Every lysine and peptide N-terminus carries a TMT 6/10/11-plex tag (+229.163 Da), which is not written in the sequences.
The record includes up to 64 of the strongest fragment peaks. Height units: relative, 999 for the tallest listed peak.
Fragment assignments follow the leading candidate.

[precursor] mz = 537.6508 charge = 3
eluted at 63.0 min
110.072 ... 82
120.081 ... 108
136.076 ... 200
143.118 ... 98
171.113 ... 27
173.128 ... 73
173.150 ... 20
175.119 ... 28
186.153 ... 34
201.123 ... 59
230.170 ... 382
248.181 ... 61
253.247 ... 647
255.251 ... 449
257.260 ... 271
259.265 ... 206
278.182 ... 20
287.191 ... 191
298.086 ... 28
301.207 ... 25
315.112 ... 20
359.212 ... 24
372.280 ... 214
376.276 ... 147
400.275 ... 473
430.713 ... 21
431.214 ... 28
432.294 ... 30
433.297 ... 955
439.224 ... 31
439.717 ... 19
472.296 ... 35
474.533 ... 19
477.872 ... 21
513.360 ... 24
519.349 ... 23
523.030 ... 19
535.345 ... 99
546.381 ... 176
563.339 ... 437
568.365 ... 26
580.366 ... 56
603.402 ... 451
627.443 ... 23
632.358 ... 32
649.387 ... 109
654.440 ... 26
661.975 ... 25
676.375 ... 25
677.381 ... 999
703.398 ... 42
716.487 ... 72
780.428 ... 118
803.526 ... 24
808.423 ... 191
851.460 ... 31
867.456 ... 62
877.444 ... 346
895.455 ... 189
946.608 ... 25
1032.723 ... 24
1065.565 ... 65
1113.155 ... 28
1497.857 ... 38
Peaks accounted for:
y1 +K	376.276
y2 +G	433.297
y3 +I	546.381
y4 +G	603.402
y5 +L	716.487
b1 +G	287.191
b2 +I	400.275
b3 +Y	563.339
b4 +N	677.381
b5 +M	808.423
b6 +S	895.455
b8 +LG	1065.565
b6-H2O	877.444
a2	372.280
a3	535.345
a4	649.387
a5	780.428
a6	867.456
internal-LG-CO	143.118
internal-LG	171.113
internal-SL-CO	173.128
internal-SL	201.123
Y immonium	136.076
intact tag	230.170
Peptide: GIYNMSLGIGK
Confidence in the match: confident, 99%
Could also be: none
Modified residues: only the fixed ones
Formula: C67[13C]8H125N15[15N]2O19S
Intensity explained: 69%
Backbone bonds with an ion: 10 of 10
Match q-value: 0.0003
Protein: Uncharacterized protein (KIW84_057173, A0A9D4X2J3)
Position in protein: 57-67
Species: Pisum sativum
Observed mass: 1609.931 Da

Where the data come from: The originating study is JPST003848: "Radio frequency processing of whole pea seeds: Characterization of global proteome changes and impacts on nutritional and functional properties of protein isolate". Derived from Lathyrus oleraceus subsp. oleraceus. Recorded for this sample: material: seed protein isolate. The digestion used trypsin. Mass spectrometer: Q Exactive.